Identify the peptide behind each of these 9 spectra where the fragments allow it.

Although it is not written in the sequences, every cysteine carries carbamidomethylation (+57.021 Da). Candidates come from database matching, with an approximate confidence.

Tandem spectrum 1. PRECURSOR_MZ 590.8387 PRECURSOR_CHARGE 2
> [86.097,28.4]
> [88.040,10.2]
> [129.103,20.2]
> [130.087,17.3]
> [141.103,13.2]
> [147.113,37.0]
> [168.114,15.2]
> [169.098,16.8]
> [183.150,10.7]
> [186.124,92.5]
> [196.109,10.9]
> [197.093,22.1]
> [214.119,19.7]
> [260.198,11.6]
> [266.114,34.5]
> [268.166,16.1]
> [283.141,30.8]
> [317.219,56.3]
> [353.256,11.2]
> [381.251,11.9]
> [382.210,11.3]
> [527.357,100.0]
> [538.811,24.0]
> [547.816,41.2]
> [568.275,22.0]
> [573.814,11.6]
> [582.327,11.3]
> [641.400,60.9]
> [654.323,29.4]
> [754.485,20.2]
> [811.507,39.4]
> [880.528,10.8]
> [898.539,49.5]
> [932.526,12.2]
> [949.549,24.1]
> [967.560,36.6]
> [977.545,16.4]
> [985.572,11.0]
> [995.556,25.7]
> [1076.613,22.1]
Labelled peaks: no assignments
Top hit: none found

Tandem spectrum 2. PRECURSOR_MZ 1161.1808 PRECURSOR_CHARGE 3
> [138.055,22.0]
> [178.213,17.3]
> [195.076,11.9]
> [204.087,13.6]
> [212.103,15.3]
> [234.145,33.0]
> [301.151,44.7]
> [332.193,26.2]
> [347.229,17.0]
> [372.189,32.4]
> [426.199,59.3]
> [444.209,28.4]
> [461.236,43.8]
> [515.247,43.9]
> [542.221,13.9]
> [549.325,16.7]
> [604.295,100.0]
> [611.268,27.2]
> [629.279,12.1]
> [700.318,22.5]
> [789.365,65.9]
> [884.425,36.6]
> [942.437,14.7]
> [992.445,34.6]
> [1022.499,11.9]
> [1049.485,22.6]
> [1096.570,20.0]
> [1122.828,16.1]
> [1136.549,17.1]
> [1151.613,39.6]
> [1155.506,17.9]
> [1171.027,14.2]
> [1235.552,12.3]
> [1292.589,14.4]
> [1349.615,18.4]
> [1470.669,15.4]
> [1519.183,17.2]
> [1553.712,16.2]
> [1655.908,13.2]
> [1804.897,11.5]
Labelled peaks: no assignments
Top hit: no peptide assigned

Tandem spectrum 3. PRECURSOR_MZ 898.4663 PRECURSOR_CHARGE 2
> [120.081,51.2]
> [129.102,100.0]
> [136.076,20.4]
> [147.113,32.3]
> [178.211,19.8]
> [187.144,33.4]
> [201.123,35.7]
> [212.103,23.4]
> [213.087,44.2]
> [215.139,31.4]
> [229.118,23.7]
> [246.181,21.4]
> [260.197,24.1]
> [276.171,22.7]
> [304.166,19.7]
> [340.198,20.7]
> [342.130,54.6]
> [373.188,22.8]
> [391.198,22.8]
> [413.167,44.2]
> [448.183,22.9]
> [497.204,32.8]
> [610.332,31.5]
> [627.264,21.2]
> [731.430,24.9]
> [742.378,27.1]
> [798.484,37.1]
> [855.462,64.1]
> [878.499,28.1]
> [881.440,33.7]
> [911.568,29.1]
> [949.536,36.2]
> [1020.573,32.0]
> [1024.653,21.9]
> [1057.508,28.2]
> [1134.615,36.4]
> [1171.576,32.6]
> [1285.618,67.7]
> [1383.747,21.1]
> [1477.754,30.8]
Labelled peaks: y1 +K (147.11), y2 +L (260.20), y7 (731.43), y8 +F (878.50), y9 +A (949.54), y10 +A (1020.57), y11 +N (1134.62), y14 +DDI (1477.75), y1-H2O (129.10), imm F (120.08)
Top hit: [Acetyl]-FKDDINAAFGSLDVLK picked at isotope +1
Confidence in the match: almost certain, 99%

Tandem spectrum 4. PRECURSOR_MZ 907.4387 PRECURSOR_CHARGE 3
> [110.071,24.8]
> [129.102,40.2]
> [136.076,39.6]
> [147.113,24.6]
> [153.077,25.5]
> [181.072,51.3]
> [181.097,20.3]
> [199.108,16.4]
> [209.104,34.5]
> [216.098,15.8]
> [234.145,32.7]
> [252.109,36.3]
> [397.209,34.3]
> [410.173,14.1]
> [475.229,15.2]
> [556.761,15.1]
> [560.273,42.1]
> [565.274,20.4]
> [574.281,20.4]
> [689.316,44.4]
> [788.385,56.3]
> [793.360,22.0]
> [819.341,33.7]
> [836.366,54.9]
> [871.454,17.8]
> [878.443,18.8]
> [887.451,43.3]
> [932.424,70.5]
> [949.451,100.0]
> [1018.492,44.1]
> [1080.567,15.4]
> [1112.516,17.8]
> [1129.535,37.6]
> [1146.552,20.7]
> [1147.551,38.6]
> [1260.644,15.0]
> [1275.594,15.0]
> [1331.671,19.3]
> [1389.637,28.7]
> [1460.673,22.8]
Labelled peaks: y1 +K (147.11), y2 +S (234.15), y3 +Y (397.21), y3^2+ (199.11), y4 +Y (560.27), y5 +E (689.32), y6 +V (788.39), y7 +V (887.45), y8 +M (1018.49), y10 +EQ (1275.59), y11 +N (1389.64), y12 +A (1460.67), b10 (1146.55), y1-H2O (129.10), b10-NH3 (1129.54), b10-NH3^2+ (565.27), imm H (110.07), imm Y (136.08), b10 isotope (1147.55)
Top hit: [Acetyl]-HAPSRDEIPTLANEQMVVEYYSK picked at isotope +1
Confidence in the match: almost certain, 98%

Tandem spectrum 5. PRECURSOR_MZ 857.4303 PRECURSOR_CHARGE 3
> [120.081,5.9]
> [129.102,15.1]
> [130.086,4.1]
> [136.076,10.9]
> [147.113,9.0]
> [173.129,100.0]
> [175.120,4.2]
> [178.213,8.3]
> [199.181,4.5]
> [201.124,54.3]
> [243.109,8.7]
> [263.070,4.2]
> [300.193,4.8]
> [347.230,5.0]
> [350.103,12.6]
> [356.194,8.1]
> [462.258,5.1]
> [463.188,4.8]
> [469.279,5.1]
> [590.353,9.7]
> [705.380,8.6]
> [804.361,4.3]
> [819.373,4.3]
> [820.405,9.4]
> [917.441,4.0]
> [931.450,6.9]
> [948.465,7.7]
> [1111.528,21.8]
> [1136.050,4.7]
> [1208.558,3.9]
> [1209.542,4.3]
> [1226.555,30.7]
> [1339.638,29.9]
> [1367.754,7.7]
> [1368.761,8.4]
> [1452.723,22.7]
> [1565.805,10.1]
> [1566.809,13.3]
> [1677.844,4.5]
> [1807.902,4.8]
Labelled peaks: y1 +K (147.11), y3 +SI (347.23), y4 +D (462.26), y5 +K (590.35), y6 +D (705.38), y7 +D (820.41), y8 +Q (948.47), y9 +Y (1111.53), y10 +D (1226.56), y11 +L (1339.64), y12 +L (1452.72), y13 +L (1565.81), y15 +NQ (1807.90), b2 +SI (201.12), b3 +V (300.19), y1-H2O (129.10), y1-NH3 (130.09), a2 (173.13), internal NQ (243.11), internal DM[Oxidation] (263.07), internal SDM[Oxidation] (350.10), internal LNQ (356.19), internal SDM[Oxidation]L (463.19), internal LNQL (469.28), imm Y (136.08), y13 isotope (1566.81)
Top hit: SIVSDM[Oxidation]LNQLLLDYQDDKDSIK picked at isotope +1
Confidence in the match: almost certain, 98%

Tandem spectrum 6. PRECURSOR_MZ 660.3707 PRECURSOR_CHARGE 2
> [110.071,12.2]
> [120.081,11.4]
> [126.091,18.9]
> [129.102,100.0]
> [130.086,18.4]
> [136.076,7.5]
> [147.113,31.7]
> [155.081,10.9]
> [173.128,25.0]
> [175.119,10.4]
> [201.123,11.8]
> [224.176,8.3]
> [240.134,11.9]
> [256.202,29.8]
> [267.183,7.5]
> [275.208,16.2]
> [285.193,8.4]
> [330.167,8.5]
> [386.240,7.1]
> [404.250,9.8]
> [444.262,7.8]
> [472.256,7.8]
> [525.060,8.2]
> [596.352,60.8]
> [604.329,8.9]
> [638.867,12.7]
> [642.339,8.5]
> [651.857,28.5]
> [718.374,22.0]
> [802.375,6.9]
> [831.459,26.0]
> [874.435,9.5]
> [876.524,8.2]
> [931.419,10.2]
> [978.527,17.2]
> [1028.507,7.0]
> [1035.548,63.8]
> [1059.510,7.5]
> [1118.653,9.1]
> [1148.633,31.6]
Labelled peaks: no assignments
Top hit: no confident match

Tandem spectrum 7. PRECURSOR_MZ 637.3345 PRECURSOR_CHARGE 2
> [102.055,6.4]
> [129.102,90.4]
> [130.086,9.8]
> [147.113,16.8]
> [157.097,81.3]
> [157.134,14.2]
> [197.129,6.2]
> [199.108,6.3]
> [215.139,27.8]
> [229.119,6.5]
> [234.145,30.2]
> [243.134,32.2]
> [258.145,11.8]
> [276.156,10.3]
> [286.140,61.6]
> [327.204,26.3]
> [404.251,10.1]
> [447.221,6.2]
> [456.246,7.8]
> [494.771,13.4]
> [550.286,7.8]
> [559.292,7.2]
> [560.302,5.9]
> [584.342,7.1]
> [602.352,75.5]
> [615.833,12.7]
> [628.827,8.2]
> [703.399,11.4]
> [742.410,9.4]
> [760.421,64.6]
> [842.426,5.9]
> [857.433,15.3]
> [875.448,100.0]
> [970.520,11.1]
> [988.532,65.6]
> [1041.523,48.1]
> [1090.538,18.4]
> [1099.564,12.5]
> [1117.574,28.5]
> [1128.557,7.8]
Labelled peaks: y1 +K (147.11), y2 +E (276.16), y3 +K (404.25), y5 +PT (602.35), y6 +T (703.40), y7 +G (760.42), y8 +D (875.45), y9 +L (988.53), y9^2+ (494.77), y10 +E (1117.57), y10^2+ (559.29), y1-H2O (129.10), y1-NH3 (130.09), y2-H2O (258.15), y5-H2O (584.34), y7-H2O (742.41), y8-H2O (857.43), y9-H2O (970.52), y10-H2O (1099.56), y10-H2O^2+ (550.29), internal TP (199.11), internal EL-CO (215.14), internal LD (229.12), internal EL (243.13), internal LDG (286.14), internal PTK (327.20), internal PTKE (456.25), imm E (102.06)
Top hit: [Acetyl]-LELDGTPTKEK picked at isotope +1
Confidence in the match: highly likely, 90%

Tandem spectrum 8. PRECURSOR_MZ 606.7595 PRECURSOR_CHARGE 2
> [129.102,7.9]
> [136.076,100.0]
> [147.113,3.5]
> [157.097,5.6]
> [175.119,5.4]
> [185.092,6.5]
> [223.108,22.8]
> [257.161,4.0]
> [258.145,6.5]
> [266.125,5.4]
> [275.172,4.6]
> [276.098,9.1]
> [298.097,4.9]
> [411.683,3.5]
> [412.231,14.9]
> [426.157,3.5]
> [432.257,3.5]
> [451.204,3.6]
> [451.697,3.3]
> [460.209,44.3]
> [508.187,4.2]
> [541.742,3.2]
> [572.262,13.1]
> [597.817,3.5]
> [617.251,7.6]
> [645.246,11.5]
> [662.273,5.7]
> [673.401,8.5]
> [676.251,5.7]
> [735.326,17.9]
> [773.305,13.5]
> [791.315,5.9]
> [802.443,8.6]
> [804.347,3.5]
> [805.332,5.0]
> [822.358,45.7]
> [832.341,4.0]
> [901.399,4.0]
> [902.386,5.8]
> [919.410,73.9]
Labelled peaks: no assignments
Top hit: no peptide assigned

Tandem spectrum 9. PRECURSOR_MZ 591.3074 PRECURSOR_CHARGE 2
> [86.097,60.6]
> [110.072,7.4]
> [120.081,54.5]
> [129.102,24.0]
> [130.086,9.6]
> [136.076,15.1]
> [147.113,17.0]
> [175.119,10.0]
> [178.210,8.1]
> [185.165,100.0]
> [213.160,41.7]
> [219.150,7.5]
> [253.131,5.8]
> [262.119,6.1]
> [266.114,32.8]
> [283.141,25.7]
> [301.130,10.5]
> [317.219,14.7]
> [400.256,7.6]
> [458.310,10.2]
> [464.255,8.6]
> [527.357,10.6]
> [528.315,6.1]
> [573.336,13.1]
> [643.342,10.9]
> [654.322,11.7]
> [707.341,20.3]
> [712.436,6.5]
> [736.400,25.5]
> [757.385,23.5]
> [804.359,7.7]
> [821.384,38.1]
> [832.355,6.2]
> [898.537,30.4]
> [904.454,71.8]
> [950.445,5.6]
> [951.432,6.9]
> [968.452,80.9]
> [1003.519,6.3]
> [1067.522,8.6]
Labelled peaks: y1 +K (147.11), y3 +GL (317.22), y4 +M[Oxidation] (464.26), y6 +DQ (707.34), y7 +N (821.38), y8 +F (968.45), y9 +V (1067.52), b2 +LV (213.16), y1-H2O (129.10), y1-NH3 (130.09), y4-CH4SO (400.26), y5-CH4SO (528.32), y6-CH4SO (643.34), y7-CH4SO (757.39), y7-NH3 (804.36), y8-CH4SO (904.45), y8-H2O (950.45), y8-NH3 (951.43), y9-CH4SO (1003.52), a2 (185.17), internal FN (262.12), imm L/I (86.10), imm F (120.08)
Top hit: LVFNDQM[Oxidation]GLK picked at isotope +1
Confidence in the match: almost certain, 99%

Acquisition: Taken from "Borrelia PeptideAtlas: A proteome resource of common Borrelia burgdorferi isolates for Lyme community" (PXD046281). The biological material was derived from Borreliella burgdorferi. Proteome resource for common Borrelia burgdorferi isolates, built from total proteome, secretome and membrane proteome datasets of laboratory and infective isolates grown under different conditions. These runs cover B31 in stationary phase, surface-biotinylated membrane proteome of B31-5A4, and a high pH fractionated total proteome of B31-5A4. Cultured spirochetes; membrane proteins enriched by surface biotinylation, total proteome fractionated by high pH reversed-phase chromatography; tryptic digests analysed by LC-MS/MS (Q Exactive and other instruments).